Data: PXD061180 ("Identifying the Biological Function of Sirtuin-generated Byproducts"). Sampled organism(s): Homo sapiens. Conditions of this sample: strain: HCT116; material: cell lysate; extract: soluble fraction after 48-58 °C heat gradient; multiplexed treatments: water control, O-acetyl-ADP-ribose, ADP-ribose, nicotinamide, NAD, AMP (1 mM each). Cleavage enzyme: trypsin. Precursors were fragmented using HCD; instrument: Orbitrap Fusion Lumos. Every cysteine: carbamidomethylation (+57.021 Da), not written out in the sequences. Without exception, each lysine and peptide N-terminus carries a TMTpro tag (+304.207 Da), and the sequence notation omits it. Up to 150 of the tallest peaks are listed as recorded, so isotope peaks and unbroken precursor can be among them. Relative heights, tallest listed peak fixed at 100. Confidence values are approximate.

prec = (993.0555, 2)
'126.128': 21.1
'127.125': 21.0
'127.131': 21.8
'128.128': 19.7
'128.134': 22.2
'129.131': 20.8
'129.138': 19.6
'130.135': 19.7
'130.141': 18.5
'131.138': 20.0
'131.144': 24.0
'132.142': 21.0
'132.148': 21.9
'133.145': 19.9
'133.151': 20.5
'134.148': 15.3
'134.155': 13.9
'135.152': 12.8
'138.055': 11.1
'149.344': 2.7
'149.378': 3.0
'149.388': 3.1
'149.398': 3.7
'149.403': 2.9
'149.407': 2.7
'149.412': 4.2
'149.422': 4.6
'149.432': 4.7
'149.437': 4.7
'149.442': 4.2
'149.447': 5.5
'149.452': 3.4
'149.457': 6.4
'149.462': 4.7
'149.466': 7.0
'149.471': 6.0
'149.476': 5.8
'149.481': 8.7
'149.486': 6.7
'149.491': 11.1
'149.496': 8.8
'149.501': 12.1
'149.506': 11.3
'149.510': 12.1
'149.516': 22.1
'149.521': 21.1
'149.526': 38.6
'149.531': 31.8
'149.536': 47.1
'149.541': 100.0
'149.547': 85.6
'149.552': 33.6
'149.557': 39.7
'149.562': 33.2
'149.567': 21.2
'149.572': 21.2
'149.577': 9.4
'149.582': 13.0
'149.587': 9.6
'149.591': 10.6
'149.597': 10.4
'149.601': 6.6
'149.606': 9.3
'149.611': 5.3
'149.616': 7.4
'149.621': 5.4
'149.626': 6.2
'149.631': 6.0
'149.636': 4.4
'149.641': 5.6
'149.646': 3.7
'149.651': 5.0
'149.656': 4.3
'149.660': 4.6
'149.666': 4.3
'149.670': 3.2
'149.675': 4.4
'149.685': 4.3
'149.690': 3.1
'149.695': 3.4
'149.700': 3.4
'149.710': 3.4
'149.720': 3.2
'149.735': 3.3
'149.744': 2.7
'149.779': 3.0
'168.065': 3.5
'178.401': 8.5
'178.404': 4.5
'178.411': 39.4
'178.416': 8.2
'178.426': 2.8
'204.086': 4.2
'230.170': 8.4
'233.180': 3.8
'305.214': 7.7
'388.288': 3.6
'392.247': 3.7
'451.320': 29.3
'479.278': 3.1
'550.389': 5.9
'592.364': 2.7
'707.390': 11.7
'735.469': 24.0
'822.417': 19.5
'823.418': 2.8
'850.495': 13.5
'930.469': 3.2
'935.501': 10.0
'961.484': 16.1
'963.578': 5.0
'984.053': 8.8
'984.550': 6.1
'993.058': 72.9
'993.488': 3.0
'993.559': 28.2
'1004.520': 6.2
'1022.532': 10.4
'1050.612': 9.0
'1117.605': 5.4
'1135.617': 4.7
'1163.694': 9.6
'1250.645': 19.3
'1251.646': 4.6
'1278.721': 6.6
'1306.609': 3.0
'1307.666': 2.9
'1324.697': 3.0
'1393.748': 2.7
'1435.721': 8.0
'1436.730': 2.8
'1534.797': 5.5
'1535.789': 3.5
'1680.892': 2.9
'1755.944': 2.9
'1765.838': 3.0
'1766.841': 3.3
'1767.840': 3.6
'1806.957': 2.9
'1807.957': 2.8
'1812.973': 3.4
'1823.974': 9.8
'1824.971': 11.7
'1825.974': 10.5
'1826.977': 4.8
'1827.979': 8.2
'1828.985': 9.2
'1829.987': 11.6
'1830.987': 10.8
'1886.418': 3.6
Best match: SSLDDLSIDGQVK
Est. probability: 99%
PTMs: only the fixed ones
Formula: C73[13C]14H147N17[15N]4O30
Calculated monoisotopic mass: 1984.0974 Da
Explained intensity: 40%
Bonds covered: 12 of 12
Neutral mass: 1984.096 Da
Residues whose order the peaks leave open: none
Assigned peaks: 126.13 (reporter ion), 127.13 (reporter ion), 127.13 (reporter ion), 128.13 (reporter ion), 128.13 (reporter ion), 129.13 (reporter ion), 129.14 (reporter ion), 130.14 (reporter ion), 130.14 (reporter ion), 131.14 (reporter ion), 131.14 (reporter ion), 132.14 (reporter ion), 132.15 (reporter ion), 133.15 (reporter ion), 133.15 (reporter ion), 134.15 (reporter ion), 134.16 (reporter ion), 135.15 (reporter ion), 305.21 (intact tag), 392.25 (b1), 451.32 (y1), 479.28 (b2), 550.39 (y2), 592.36 (b3), 707.39 (b4), 735.47 (y4), 822.42 (b5), 823.42 (b5 13C), 850.50 (y5), 935.50 (b6), 963.58 (y6), 984.05 (prec-H2O++), 984.55 (prec-H2O++ 13C), 993.06 (prec++), 993.56 (prec++ 13C), 1004.52 (b7-H2O), 1022.53 (b7), 1050.61 (y7), 1117.61 (b8-H2O), 1135.62 (b8), 1163.69 (y8), 1250.65 (b9), 1251.65 (b9 13C), 1278.72 (y9), 1307.67 (b10), 1393.75 (y10), 1435.72 (b11), 1436.73 (b11 13C), 1534.80 (b12), 1535.79 (b12 13C)